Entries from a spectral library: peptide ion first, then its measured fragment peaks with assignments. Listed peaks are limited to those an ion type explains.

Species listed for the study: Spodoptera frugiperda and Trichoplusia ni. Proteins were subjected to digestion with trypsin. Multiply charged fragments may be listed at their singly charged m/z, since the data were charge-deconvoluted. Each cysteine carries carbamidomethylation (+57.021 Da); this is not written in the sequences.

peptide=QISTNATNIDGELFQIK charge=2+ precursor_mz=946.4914
[
120.081, 333 imm(F)
129.102, 263 y1-18
130.086, 140 y1-17
147.113, 280 y1
214.155, 999 a2
224.139, 183 b2-18
225.123, 118 b2-17
242.150, 333 b2
260.197, 208 y2
311.171, 131 b3-18
312.154, 141 b3-17
329.183, 116 b3
370.244, 143 y3-18
371.228, 162 y3-17
388.256, 150 y3
389.218, 90 int LFQ
400.220, 99 int ATNI
415.183, 146 int IDGE
527.246, 54 b5-17
535.324, 330 y4
597.298, 61 b6-18
598.282, 334 b6-17
648.407, 227 y5
812.383, 66 b8-18
834.475, 370 y7
949.502, 385 y8
1040.496, 71 b10-18
1062.593, 97 y9
1176.634, 134 y10
1226.566, 110 b12-18
1277.668, 240 y11
1339.648, 58 b13-18
1348.702, 112 y12
1462.745, 88 y13
1650.830, 86 y15
]
Confidence in the match: 99%

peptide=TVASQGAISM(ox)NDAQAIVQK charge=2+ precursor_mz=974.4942
[
129.102, 194 y1-18
130.087, 131 y1-17
147.113, 334 y1
173.129, 917 a2
201.124, 999 b2
257.125, 138 int QGA
257.161, 306 y2-18
258.145, 534 y2-17
269.125, 139 int ASQ-18
272.161, 433 b3
273.120, 171 int SQG
275.172, 469 y2
287.135, 172 int ASQ
329.182, 168 int GAIS
341.182, 165 b4-18
344.157, 306 int ASQG
359.191, 138 b4
374.240, 988 y3
464.145, 100 int SM(ox)ND
469.240, 147 b5-18
487.252, 86 b5
487.325, 386 y4
526.262, 186 b6-18
544.273, 77 b6
558.362, 434 y5
597.301, 316 b7-18
615.309, 100 b7
686.420, 172 y6
757.459, 275 y7
872.482, 117 y8
986.528, 225 y9
1069.566, 116 y10-64
1133.561, 132 y10
1156.597, 697 y11-64
1220.595, 648 y11
1269.684, 236 y12-64
1333.674, 228 y12
1397.745, 223 y14-64
1461.735, 241 y14
]
Confidence in the match: 99%